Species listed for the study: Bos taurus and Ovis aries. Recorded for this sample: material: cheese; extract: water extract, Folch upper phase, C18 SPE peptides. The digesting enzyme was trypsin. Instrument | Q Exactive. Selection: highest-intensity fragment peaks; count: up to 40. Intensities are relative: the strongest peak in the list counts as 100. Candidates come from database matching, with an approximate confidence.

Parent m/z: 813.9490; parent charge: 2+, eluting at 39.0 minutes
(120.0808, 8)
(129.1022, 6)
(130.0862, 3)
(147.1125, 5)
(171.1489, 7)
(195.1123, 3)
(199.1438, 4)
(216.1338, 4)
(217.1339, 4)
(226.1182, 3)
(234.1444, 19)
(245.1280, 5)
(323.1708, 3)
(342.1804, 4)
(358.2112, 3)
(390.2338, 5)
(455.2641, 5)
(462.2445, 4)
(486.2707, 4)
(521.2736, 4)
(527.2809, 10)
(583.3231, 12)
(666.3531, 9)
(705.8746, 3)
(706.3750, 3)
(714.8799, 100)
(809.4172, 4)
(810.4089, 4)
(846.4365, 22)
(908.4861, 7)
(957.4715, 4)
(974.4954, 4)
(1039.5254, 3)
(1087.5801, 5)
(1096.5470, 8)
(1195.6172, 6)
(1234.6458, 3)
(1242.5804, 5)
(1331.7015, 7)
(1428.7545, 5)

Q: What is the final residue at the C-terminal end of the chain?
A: Lysine (K).

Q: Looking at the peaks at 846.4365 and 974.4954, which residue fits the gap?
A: Gap: 128.0589 | Match: glutamine (Q) | Residue mass: 128.0586

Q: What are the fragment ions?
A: [(120.0808, "imm(F)"), (129.1022, "y1-H2O"), (130.0862, "y1-NH3"), (147.1125, "y1"), (171.1489, "a2"), (195.1123, "internal PP"), (199.1438, "b2"), (216.1338, "y2-H2O"), (217.1339, "internal PF-CO"), (226.1182, "internal QP"), (234.1444, "y2"), (245.1280, "internal PF"), (342.1804, "internal PPF"), (358.2112, "internal PFL"), (390.2338, "y4"), (455.2641, "internal PPFL"), (486.2707, "internal PFLQ"), (521.2736, "y5"), (583.3231, "internal PPFLQ"), (666.3531, "y12++"), (705.8746, "y13-H2O++"), (706.3750, "y13-H2O++ M+1"), (714.8799, "y13++"), (846.4365, "y8"), (957.4715, "y9-NH3"), (974.4954, "y9"), (1087.5801, "y10"), (1234.6458, "y11"), (1331.7015, "y12"), (1428.7545, "y13")]

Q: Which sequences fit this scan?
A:
1. VVPPFLQPEVMGVSK, probability 0.99

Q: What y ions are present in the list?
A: y1, y2, y4, y5, y8, y9, y10, y11, y12 and y13.

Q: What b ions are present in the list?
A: b2.

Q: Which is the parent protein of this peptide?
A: Beta-casein (CSN2, P02666, Bos taurus), residues 98 to 112 (shared; other genes: 1).